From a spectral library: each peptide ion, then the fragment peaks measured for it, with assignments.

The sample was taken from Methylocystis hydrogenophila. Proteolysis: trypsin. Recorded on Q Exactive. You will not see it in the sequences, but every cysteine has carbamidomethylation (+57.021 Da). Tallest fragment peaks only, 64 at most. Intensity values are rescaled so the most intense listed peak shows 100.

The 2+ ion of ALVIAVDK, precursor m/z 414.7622
70.0658|12; 72.0815|39 V immonium; 84.0813|5 K-NH3 immonium; 86.0970|81 L/I immonium; 104.0532|3; 106.0491|2;
110.0716|3; 120.0813|3; 129.1023|10 y1-H2O; 130.0652|2; 130.0862|5 y1-NH3; 132.0809|5;
143.1179|4 internal AV-CO; 147.1127|13 y1; 157.1335|100 a2; 158.0602|2; 159.0916|10; 170.0600|4;
171.1126|3 internal AV; 183.1488|6; 185.1284|62 b2; 185.1645|27 internal LV-CO; 187.1439|2; 200.1428|1;
201.1231|1; 211.1443|3; 213.1596|15 internal LV; 226.1182|2; 239.1751|3; 244.1294|3 y2-H2O;
251.1502|1; 255.1490|3; 260.1966|2; 262.1395|25 y2; 269.1060|3; 272.1755|4;
284.1967|26 b3; 286.1400|2 internal AVD; 322.7009|1 y6^2; 329.1883|2; 355.2706|2; 361.2080|15 y3;
382.1898|4; 383.2669|2 internal VIAV; 391.7222|1; 399.2227|2 internal IAVD; 405.7198|6; 432.2451|31 y4;
498.2907|2; 523.2502|1; 528.2972|4 y5-NH3; 545.3292|34 y5; 551.2426|1; 641.3830|3;
644.3970|36 y6; 757.4786|1 y7
Conf.: confident

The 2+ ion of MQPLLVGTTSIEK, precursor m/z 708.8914
101.0713|2 Q immonium; 104.0533|73 M immonium; 120.0814|2; 129.1025|4 y1-H2O; 136.0760|2; 147.1126|5 y1;
149.0744|46; 175.1191|2; 183.1493|32 internal PL-CO; 187.1446|2; 199.1806|15 internal LL-CO; 201.1239|2 internal SI;
211.1442|42 internal PL; 212.1033|3; 215.1391|3; 226.0531|3; 227.1754|7 internal LL; 232.1121|6 a2;
242.1497|4; 243.0797|25 b2-NH3; 258.1455|3 y2-H2O; 260.1064|56 b2; 276.1553|5 y2; 296.1975|5;
314.2093|3; 324.2282|29 internal PLL; 328.1699|2; 341.2189|2; 357.1581|3 b3; 389.2397|2 y3;
395.3050|5; 423.2962|7 internal PLLV; 435.2592|3; 442.2363|3; 470.2466|3 b4; 476.2704|4 y4;
480.3192|2 internal PLLVG; 577.3187|5 y5; 579.3424|30 y11^2; 583.3304|4 b5; 634.3653|4 y12-H2O^2; 675.3448|3;
678.3660|6 y6; 682.4091|3; 717.3807|2 y7-H2O; 735.3876|49 y7; 751.4384|3; 769.4460|2;
790.3685|7; 834.4564|42 y8; 864.5150|3; 903.4518|4; 947.5410|44 y9; 977.4803|4;
993.5637|2; 1004.5000|11; 1011.5757|4; 1060.6243|11 y10; 1076.5570|3; 1103.5652|2;
1139.6666|6 y11-H2O; 1157.6782|100 y11; 1190.6005|14; 1268.7102|2 y12-NH3
Conf.: confident

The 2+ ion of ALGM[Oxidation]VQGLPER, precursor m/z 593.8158
84.0449|11 E-H2O immonium; 84.0813|21; 86.0971|100 L/I immonium; 89.0716|12; 101.0713|9 Q immonium; 102.0549|7 E immonium;
104.0528|8 M immonium; 110.0716|24; 120.0812|23; 124.0394|10; 129.0651|8; 129.1024|48;
130.0866|14; 136.0755|12; 147.1127|37; 157.0611|13; 157.0970|13; 157.1336|56 a2;
159.0909|9; 167.0816|11; 174.0874|25; 175.1190|34 y1; 185.0920|28; 185.1283|24 b2;
188.0377|10; 200.1032|15; 201.1222|7; 202.0827|15; 205.0642|31 internal GM[Oxidation]; 242.1501|29 b3;
280.1671|12; 285.0072|8; 298.1757|10; 304.1289|11; 318.1458|8 internal LGM[Oxidation]; 335.1729|8;
355.0702|21; 371.1730|16 b4-H2O; 384.1837|8 y3-NH3; 389.1841|19 b4; 401.2145|72 y3; 460.2596|9 a5;
469.7569|13; 488.2495|8 b5; 493.7566|54; 503.2731|37; 514.2958|9 y4; 537.2684|8;
561.8169|15 precursor-CH4SO^2; 571.3195|63 y5; 576.2914|8; 618.3002|42; 682.3514|12 y6-NH3; 689.3367|69;
699.3787|70 y6; 798.4468|57 y7; 799.4614|11; 802.4203|22; 889.4520|38; 925.4405|9;
938.5060|30 y9-CH4SO; 945.4583|9; 986.5048|43; 1002.5032|31 y9
Conf.: confident

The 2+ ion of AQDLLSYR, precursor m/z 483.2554
70.0659|21; 72.0815|22; 74.0608|4; 84.0451|5 Q-NH3 immonium; 84.0813|8; 86.0971|44 L/I immonium;
87.0558|3; 89.0716|55; 100.0635|4; 101.0713|4 Q immonium; 110.0716|10; 120.0811|11;
129.1025|9; 130.0861|3; 136.0758|13 Y immonium; 145.0971|3; 147.1127|8; 155.0815|6;
157.1335|4; 158.0923|4 y1-NH3; 166.0500|11; 172.1080|8 a2; 175.1190|19 y1; 177.1027|4;
183.0765|40 b2-NH3; 189.0871|8; 200.1030|45 b2; 201.1236|4 internal LS; 207.1127|4; 217.0827|7;
226.1192|3; 229.1185|3 internal DL; 237.1231|3; 244.0926|7 internal QD; 249.1595|3; 251.1023|4 internal SY;
278.1529|3; 298.1030|7 b3-NH3; 306.1668|4; 315.1298|29 b3; 321.1567|5 y2-NH3; 338.1819|6 y2;
361.6920|3; 403.7246|4; 408.1870|4 y3-NH3; 416.7324|3; 425.2141|33 y3; 425.7393|15;
426.2248|4; 428.2172|3 b4; 438.7321|14 y7-H2O^2; 466.2314|3; 474.2655|4; 518.2927|4;
535.2914|5; 538.2986|37 y4; 557.3177|4; 595.3022|7; 651.3831|34 y5; 665.3607|3;
722.3843|11; 749.4213|6; 766.4094|100 y6; 877.4415|18 y7-NH3
Conf.: confident